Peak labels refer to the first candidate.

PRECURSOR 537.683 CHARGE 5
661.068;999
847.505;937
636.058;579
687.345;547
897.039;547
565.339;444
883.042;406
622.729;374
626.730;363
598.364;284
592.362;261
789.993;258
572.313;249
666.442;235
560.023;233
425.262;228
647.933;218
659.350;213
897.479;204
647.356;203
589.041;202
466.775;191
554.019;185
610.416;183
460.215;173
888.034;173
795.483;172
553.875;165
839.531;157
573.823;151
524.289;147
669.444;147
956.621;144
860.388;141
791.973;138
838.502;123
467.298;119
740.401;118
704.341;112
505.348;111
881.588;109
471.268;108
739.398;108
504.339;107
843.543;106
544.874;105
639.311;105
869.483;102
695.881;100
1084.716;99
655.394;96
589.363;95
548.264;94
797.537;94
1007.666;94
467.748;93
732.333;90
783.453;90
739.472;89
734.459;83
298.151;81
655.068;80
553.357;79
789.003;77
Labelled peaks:
* 298.151 = b2-NH3
* 425.262 = y3
* 466.775 = y7 2+
* 524.289 = y8 2+
* 573.823 = y9 2+
* 639.311 = b10-NH3 2+
* 647.356 = y10 2+
* 666.442 = y5
* 687.345 = b11-H2O 2+
* 695.881 = y11 2+
* 739.398 = y12 2+
* 795.483 = y6
Sequence: KWWDNLNHLSPFVDHEKIHRL, good, 90%
Mods: none | Calculated monoisotopic mass: 2683.3772 Da | Intensity explained: 17% | Bonds covered: 9 of 20 | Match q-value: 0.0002 | Neutral mass: 2683.379 Da

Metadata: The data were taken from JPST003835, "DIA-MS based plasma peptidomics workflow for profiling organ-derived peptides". Biological source: Mus musculus. Sample conditions: material: kidney; extract: endogenous peptide extract. Digestion protocol: none (no protease). Instrument used: timsTOF HT.